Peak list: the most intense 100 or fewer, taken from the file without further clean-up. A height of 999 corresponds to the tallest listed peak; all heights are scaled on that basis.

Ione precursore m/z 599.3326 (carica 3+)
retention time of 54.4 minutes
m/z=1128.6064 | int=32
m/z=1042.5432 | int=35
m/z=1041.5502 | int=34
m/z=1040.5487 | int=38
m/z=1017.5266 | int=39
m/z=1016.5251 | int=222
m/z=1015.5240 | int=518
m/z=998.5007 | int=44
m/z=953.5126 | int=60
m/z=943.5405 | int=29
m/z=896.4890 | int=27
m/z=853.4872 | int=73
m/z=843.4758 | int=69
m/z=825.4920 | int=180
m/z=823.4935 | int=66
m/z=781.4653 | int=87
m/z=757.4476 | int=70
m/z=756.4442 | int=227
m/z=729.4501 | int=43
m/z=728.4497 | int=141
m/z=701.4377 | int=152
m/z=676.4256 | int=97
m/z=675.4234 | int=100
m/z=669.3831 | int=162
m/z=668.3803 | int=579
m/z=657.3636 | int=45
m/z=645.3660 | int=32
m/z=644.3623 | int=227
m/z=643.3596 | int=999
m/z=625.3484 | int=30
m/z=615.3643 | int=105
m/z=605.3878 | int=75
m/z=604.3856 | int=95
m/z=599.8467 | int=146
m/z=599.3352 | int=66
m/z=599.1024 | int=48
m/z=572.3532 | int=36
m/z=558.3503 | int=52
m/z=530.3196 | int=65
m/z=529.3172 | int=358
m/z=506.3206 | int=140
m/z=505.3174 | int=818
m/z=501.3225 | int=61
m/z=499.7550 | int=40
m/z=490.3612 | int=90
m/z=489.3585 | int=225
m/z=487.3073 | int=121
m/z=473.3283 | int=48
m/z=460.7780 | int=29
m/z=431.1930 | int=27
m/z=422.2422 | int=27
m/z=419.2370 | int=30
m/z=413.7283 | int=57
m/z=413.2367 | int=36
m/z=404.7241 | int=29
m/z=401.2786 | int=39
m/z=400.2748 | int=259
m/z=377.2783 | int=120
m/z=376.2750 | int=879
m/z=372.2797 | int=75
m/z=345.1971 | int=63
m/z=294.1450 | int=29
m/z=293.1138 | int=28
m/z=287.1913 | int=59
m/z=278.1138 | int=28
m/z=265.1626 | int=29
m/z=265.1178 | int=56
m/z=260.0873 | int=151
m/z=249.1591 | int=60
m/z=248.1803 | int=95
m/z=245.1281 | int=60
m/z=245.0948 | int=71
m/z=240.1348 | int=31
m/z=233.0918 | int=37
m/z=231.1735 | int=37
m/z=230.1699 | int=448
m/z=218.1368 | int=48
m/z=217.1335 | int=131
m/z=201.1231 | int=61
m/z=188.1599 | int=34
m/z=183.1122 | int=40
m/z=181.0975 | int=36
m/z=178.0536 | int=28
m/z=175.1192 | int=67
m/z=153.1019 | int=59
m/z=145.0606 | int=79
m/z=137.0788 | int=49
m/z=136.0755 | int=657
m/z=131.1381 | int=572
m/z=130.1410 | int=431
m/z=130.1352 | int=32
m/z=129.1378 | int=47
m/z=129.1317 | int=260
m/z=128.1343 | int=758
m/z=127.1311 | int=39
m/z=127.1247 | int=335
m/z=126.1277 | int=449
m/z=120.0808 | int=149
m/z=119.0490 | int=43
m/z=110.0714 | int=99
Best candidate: [+229.1629]-GLENLSGDLYEK[+229.1629]
P(correct): 99%
Runners-up: none
Formula: C74[13C]8H132N16[15N]2O26; Theoretical neutral mass: 1794.9769 Da; Explained intensity: 79%; Bond coverage: 11 of 11; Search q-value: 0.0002; Measured neutral mass: 1794.976 Da; Order not shown by the fragments: none
Marked peaks: y1 = 376.28, y2 = 505.32, y3 = 668.38, y4 = 781.47, y5 = 896.49, y6 = 953.51, y7 = 1040.55, b1 = 287.19, b2 = 400.27, b3 = 529.32, b4 = 643.36, b5 = 756.44, b6 = 843.48, b8 = 1015.52, b9 = 1128.61, y2-18 = 487.31, b4-18 = 625.35, b8-17 = 998.50, a2 = 372.28, a3 = 501.32, a4 = 615.36, a5 = 728.45, prec^3+ = 599.34, SG internal = 145.06, LS-18 internal = 183.11, LS internal = 201.12, SGD internal = 260.09, YE-28 internal = 265.12, YE internal = 293.11, imm. Y = 136.08, cleaved tag = 230.17, reporter = 126.13, reporter = 127.12, reporter = 127.13, reporter = 128.13, reporter = 129.13, reporter = 129.14, reporter = 130.14, reporter = 130.14, reporter = 131.14, imm. Y 13C = 137.08, cleaved tag 13C = 231.17, y1 13C = 377.28, b2 13C = 401.28, y2 13C = 506.32, b3 13C = 530.32, b4 13C = 644.36, b4 13C2 = 645.37, y3 13C = 669.38, a5 13C = 729.45, b5 13C = 757.45, b8 13C = 1016.53, b8 13C2 = 1017.53, y7 13C = 1041.55

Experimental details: Protease used: trypsin.